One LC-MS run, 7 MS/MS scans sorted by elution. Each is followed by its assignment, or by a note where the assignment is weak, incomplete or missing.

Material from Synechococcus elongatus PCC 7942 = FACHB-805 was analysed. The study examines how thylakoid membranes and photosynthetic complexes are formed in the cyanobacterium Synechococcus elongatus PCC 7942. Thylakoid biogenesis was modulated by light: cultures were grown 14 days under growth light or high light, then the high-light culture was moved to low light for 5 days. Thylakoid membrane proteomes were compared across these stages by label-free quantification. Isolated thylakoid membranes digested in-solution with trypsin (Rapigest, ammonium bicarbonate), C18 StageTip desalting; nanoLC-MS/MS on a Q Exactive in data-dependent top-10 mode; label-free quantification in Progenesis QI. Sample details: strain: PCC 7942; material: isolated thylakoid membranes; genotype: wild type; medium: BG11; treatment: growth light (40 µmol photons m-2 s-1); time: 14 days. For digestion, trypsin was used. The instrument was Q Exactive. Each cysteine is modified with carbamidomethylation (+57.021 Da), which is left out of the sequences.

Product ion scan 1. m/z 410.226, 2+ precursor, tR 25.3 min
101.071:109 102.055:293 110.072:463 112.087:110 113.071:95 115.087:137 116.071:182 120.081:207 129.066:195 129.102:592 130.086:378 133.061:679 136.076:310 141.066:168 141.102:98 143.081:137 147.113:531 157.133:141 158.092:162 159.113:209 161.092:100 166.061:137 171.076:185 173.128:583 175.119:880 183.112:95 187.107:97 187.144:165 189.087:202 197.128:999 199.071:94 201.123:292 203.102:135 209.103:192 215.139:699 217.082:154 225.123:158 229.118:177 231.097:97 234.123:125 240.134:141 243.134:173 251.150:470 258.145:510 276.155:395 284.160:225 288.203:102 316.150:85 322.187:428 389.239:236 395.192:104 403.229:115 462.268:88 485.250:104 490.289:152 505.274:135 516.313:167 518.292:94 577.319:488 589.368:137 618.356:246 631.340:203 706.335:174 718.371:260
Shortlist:
1) ELSTLEK [very likely, 90%]
Mods: none | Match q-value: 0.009 | Source protein: Cyclic nucleotide-binding domain (cNMP-BD) protein (Synpcc7942_1243, Q31NU6)
Marked peaks: a1 = 102.06, y1-H2O = 129.10, y1-NH3 = 130.09, y1 = 147.11, a2 = 215.14, b2-H2O = 225.12, b2 = 243.13, y2-H2O = 258.15, y2 = 276.16, y3 = 389.24, y4 = 490.29, y5 = 577.32

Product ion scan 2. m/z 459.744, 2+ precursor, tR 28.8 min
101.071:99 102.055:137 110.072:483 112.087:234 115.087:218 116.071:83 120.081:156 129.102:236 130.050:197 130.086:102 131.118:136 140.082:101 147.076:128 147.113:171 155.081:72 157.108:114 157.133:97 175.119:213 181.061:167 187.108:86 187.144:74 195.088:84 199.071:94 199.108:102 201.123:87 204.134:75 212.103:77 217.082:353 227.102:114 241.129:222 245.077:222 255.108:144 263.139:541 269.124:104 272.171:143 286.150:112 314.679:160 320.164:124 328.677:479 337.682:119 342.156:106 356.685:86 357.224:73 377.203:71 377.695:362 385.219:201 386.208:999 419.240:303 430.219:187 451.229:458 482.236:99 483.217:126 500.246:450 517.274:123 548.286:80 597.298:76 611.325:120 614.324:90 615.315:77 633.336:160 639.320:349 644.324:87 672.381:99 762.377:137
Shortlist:
1) QGLSNPFR [long shot, 30%]
Marked peaks: a1 = 101.07, Imm-R-NH3 = 112.09, Imm-F = 120.08, y1-H2O = 157.11, y1 = 175.12, y3 = 419.24, p-NH3^2+ = 451.23, b5-H2O = 482.24, b5-NH3 = 483.22, b5 = 500.25, b6 = 597.30

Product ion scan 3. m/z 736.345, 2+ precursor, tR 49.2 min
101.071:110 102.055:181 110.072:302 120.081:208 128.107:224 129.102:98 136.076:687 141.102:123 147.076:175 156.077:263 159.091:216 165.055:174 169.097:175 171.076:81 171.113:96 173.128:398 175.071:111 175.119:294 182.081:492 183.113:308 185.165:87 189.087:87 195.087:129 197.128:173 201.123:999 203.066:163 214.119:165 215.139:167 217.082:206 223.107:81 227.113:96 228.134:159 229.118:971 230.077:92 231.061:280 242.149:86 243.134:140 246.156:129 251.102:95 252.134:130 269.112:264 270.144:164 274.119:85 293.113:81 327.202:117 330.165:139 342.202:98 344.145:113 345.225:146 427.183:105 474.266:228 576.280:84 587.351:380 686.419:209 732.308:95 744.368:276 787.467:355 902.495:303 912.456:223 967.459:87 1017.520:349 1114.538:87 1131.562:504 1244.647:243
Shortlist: none found

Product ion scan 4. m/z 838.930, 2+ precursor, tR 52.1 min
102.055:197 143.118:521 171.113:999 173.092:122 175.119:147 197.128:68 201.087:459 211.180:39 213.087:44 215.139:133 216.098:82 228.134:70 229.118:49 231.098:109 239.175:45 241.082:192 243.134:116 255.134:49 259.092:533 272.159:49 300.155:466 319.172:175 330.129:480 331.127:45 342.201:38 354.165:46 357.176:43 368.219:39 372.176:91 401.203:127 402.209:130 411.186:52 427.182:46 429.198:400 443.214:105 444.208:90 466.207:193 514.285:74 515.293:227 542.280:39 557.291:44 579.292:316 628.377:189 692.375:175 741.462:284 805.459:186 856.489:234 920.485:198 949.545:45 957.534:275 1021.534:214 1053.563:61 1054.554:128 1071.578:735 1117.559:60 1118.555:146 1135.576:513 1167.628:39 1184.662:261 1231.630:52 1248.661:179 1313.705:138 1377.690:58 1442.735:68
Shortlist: no reliable match

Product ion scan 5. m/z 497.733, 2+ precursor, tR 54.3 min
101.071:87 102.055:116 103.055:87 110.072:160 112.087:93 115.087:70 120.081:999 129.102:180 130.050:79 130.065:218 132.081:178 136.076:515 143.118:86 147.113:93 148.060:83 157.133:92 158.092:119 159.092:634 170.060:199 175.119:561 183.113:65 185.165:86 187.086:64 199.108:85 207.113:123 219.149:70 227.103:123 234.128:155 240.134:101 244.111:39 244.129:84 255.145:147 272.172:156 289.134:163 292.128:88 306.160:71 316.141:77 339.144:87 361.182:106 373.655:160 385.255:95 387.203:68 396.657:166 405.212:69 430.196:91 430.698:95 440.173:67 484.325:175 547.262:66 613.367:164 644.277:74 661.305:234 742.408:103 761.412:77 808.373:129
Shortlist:
1) WFNWADR [very likely, 90%]
Mods: none | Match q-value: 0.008 | Source protein: SbsA Ig-like domain-containing protein (Synpcc7942_1947, Q31LU2)
Marked peaks: Imm-R-NH3 = 112.09, Imm-F = 120.08, y1-NH3 = 158.09, Imm-W = 159.09, y1 = 175.12, a2 = 306.16, b2-H2O = 316.14, y3 = 361.18, y4 = 547.26, y5-NH3 = 644.28, y5 = 661.31, y6 = 808.37

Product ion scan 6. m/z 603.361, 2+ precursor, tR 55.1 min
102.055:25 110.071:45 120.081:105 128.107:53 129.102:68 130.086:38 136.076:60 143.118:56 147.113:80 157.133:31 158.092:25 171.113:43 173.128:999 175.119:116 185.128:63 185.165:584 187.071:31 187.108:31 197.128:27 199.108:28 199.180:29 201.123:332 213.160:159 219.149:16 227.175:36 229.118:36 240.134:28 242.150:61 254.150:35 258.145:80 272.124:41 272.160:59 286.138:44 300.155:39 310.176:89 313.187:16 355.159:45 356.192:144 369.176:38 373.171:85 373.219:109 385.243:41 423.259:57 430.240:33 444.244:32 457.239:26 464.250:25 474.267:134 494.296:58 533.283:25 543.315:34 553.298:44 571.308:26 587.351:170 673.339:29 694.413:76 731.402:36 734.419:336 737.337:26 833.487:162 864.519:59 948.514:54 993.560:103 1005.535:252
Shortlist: unknown

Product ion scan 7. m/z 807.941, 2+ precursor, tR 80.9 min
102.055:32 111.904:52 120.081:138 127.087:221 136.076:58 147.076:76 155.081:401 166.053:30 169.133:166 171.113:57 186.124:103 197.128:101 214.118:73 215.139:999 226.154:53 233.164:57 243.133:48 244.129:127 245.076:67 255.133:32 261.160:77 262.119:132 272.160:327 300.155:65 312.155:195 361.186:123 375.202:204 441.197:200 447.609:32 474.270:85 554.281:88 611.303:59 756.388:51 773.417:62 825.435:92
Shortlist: no peptide assigned